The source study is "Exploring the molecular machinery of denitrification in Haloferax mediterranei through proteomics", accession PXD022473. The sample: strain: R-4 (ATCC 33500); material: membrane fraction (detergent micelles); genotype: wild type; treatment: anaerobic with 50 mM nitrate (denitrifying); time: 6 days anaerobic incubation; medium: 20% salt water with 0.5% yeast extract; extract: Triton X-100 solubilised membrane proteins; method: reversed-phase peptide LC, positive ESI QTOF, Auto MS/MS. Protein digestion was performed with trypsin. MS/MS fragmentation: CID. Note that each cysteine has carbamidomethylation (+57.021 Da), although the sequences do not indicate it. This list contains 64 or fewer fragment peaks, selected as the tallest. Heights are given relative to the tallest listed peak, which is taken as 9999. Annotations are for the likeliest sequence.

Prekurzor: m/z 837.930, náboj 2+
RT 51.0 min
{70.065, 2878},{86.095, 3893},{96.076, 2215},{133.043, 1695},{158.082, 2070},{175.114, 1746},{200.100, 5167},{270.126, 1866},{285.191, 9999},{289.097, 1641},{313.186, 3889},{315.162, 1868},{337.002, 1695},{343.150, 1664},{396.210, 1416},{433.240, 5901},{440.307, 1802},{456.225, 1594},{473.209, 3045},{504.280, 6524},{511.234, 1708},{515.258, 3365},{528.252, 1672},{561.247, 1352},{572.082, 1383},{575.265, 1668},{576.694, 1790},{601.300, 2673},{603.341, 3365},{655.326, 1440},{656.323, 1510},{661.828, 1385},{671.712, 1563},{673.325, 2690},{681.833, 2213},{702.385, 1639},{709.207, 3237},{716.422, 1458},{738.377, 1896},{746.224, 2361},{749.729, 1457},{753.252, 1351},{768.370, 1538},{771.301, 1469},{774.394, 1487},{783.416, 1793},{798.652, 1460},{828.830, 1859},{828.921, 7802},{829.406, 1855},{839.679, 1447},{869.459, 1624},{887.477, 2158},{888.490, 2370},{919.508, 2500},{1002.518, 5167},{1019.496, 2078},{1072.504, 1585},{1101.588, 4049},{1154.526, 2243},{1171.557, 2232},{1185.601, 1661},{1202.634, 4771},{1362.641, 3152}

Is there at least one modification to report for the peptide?
No modifications to list.

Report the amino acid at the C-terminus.
Lysine, K.

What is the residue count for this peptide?
It has 17 residues.

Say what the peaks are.
y4 433.24 | y5 504.28 | y6 603.34 | y7 716.42 | y9 887.48 | y10 1002.52 | y11 1101.59 | y12 1202.63 | y13 1362.64 | y13^2 681.83 | y14^2 738.38 | b3 200.10 | b4 313.19 | b5 473.21 | b7 673.33 | b11 1072.50 | b12 1171.56 | y12-NH3 1185.60 | b7-H2O 655.33 | b12-NH3 1154.53 | a4 285.19 | precursor-H2O^2 828.92 | precursor-NH3^2 829.41 | imm(L/I) 86.10 | imm(C(cam)) 133.04

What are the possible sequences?
1. AGAICTVDGNLVAGTQK (prob. 0.99)

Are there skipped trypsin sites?
No.

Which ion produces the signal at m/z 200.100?
m/z 200.100: b3, the first 3 residues (AGA), charge 1+.